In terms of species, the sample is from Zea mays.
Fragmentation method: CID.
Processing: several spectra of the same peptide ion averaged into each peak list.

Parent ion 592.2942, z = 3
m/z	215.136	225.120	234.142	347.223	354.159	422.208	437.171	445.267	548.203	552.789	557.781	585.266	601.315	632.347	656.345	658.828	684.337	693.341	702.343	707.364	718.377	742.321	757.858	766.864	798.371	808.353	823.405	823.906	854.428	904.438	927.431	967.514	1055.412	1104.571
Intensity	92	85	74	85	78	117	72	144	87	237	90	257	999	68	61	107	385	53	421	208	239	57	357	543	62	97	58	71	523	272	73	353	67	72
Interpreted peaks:
m/z 234.14: y2 +SK
m/z 347.22: y3 +L
m/z 707.36: y6 +SC(cam)I
m/z 854.43: y7 +F
m/z 967.51: y8 +L
m/z 1104.57: y9 +H
m/z 552.79: y9^2+
m/z 601.32: y10^2+ +P
m/z 658.83: y11^2+ +D
m/z 702.34: y12^2+ +S
m/z 766.86: y13^2+ +E
m/z 823.41: y14^2+ +L
m/z 693.34: y12-18^2+
m/z 757.86: y13-18^2+
m/z 225.12: b2-18
m/z 354.16: b3-18
m/z 215.14: a2
m/z 437.17: internal-SDPH
m/z 742.32: internal-PHLFSC(cam)
m/z 823.91: y14^2+ 13C
Plausible peptides:
- ELESDPHLFSC(cam)ILSK (0.99)
Monoisotopic mass: 1773.8607 Da | Backbone bonds with an ion: 11 of 14